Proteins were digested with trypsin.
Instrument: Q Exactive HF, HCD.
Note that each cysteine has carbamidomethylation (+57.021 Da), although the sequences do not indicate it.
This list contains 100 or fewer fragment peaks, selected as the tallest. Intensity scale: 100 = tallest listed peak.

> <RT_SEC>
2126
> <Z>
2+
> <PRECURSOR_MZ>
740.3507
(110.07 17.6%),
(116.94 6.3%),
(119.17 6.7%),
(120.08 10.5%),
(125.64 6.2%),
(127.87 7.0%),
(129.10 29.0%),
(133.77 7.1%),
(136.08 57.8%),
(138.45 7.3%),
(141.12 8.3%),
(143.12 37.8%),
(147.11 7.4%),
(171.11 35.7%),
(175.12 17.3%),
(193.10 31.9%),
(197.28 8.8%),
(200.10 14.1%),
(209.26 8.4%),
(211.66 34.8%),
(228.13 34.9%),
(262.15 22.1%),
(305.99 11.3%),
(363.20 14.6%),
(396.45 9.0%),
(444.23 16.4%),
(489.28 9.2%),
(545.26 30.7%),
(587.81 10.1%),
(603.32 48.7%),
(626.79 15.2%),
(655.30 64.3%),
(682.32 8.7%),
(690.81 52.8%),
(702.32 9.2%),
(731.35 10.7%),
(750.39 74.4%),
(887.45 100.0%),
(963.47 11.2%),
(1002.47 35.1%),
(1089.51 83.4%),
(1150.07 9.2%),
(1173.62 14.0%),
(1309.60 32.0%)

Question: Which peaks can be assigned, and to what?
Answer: 175.12 y1 +R, 262.15 y2 +S, 489.28 y4 +NL, 603.32 y5 +N, 750.39 y6 +F, 887.45 y7 +H, 444.23 y7++, 1002.47 y8 +D, 1089.51 y9 +S, 545.26 y9++, 626.79 y10++ +Y, 1309.60 y11 +G, 655.30 y11++, 690.81 y12++ +A, 171.11 b2 +VA, 228.13 b3 +G, 143.12 a2, 731.35 prec-H2O++, 110.07 H immonium, 120.08 F immonium, 136.08 Y immonium

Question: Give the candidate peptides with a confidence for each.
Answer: VAGYSDHFNNLSR
Assignment confidence: 0.99